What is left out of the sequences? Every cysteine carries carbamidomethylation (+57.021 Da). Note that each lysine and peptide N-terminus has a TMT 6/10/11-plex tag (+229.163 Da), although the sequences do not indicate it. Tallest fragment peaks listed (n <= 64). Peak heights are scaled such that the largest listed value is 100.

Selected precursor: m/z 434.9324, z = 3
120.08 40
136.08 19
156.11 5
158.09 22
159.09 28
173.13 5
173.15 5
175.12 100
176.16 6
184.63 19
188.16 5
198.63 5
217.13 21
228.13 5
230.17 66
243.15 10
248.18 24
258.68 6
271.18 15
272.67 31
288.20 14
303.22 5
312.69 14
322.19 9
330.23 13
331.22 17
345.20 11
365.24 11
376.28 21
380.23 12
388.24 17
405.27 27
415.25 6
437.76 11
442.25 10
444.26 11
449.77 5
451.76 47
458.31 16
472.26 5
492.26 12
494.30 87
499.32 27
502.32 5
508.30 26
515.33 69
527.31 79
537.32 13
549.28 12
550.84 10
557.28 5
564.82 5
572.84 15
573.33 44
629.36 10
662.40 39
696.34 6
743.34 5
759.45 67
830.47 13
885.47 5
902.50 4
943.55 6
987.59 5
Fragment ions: y1 +R at 175.12; y2 +I at 288.20; y4 +GL at 458.31; y5 +G at 515.33; y6 +F at 662.40; y7 +P at 759.45; y7^2+ at 380.23; b1 +T at 331.22; b2 +G at 388.24; b3^2+ +R at 272.67; b7 at 902.50; b7^2+ at 451.76; b8^2+ +L at 508.30; y1-17 at 158.09; y2-17 at 271.18; y8-17^2+ at 449.77; b3-17 at 527.31; b4-17^2+ at 312.69; b7-17 at 885.47; a1 at 303.22; internal GGL at 228.13; internal PFGGL at 472.26; F immonium at 120.08; whole tag at 230.17
Possible sequences:
#1 TGRPFGGLIR, very strong
Modified residues: only the fixed ones | Chemical formula: C56[13C]4H100N17[15N]O14 | Precursor error: -1.3 ppm | Cleavages seen: 9 of 9 | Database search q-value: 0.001 | From protein: Anion exchange protein 2 (SLC4A2, P04920) | Position in protein: 678-687 | Organism: Homo sapiens | Stretches of unproven order: none

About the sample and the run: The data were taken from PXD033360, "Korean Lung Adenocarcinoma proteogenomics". This one is from Homo sapiens. Experimental condition: material: lung tissue; clinical group: never-smoker lung adenocarcinoma without EGFR or ALK alteration; extract: tryptic peptides, high-pH reversed-phase fraction, global proteome; fraction: 12. The sample was digested using trypsin. Instrument: Q Exactive; fragmentation: HCD.